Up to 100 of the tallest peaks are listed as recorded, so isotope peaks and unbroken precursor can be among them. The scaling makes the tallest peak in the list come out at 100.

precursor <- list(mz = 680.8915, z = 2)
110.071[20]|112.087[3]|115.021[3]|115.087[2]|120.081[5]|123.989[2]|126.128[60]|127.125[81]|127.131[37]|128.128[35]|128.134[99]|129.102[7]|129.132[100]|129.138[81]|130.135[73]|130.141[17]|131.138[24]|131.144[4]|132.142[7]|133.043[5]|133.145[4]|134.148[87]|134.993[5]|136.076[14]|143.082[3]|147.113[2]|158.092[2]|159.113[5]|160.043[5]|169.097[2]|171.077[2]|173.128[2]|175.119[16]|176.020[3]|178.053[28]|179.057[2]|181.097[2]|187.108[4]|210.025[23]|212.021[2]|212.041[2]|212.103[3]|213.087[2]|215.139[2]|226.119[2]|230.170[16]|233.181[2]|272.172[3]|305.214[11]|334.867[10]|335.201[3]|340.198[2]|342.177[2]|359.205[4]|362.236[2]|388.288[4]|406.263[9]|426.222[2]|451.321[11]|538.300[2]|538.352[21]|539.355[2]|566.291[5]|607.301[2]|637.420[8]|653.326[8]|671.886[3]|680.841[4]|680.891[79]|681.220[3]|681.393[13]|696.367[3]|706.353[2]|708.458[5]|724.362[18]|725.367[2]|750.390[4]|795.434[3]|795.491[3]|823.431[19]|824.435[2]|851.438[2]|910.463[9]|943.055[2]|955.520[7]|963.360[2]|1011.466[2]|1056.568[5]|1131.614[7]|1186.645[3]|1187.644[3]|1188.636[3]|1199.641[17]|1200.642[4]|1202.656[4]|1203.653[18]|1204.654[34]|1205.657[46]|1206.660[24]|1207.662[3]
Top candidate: [+304.2071]-TC[+57.0215]SAVSK[+304.2071] - 0.99
PTMs: a TMTpro tag on the N-terminus, carbamidomethylation on C2 and a TMTpro tag on K7
Chemical formula: C45[13C]14H103N11[15N]4O18S
Precursor mass error: +0.5 ppm
Explained intensity: 70%
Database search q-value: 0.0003
Taxon: Mus musculus
Observed mass: 1359.768 Da
Peaks accounted for:
- reporter, 129.13
- reporter, 128.13
- reporter, 134.15
- reporter, 129.14
- reporter, 127.13
- precursor++, 680.89
- reporter, 130.14
- reporter, 126.13
- reporter, 127.13
- reporter, 128.13
- reporter, 131.14
- y2+, 538.35
- b5+, 823.43
- b4+, 724.36
- reporter, 130.14
- precursor++ isotope, 681.39
- y1+, 451.32
- whole tag, 305.21
- b6+, 910.46
- b1+, 406.26
- b3+, 653.33
- y3+, 637.42
- reporter, 132.14
- y6+, 955.52
- C(cam) immonium, 133.04
- b2+, 566.29
- y4+, 708.46
- reporter, 131.14
- reporter, 133.15
- a5+, 795.43
- y5+, 795.49
- precursor-H2O++, 671.89
- a4+, 696.37
- b4-H2O+, 706.35
- b5+ isotope, 824.44
- b4+ isotope, 725.37
- y2+ isotope, 539.36
- a2+, 538.30

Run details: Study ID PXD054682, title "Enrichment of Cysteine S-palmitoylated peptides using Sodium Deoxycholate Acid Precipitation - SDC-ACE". Species in the dataset: Acyrthosiphon pisum and Mus musculus. Sample conditions: material: tissue membrane protein fraction (pooled TMT mix of six tissues); tmt channels: kidney, heart, brain, liver, brown adipose tissue, white adipose tissue (2 replicates each), tissue mixture; extract: SDC-ACE enriched de-palmitoylated peptides; method: TMTpro labelling, high pH RP fractionation, Orbitrap Exploris 480, HCD; fraction: high pH fraction 05. The protease used was trypsin. The fragmentation method was HCD.